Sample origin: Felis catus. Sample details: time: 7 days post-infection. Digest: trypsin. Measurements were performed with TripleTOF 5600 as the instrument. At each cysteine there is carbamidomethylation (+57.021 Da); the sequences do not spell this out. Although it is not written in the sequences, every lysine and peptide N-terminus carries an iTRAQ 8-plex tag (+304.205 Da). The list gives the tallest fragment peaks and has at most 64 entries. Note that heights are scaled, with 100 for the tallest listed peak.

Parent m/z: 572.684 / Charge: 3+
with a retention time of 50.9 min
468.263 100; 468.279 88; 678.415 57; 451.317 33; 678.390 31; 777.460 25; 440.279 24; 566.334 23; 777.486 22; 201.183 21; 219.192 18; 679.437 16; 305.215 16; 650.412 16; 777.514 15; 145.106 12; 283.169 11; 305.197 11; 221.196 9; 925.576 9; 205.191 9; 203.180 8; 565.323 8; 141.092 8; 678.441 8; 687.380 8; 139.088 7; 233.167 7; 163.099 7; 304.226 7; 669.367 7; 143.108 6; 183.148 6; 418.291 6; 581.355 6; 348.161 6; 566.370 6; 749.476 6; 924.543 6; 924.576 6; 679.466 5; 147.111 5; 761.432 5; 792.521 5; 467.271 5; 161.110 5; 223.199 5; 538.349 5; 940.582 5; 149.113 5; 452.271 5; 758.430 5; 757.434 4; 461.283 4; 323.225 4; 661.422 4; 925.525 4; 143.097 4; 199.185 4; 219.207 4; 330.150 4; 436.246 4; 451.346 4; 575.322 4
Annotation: y1 +K = 451.317; y3 +LD = 679.437; y4 +L = 792.521; b1 +Y = 468.279; b2 +P = 565.323; b3 +L = 678.415; b4 +V = 777.486; b5 +F = 924.543; y3-H2O = 661.422; y5-H2O++ = 461.283; a1 = 440.279; a3 = 650.412; cleaved tag = 305.215
Best candidate: YPLVFLLDK, very high
Modifications: only the fixed ones
Bond coverage: 7 of 8
Observed mass: 1715.030 Da
Order not shown by the fragments: L7-D8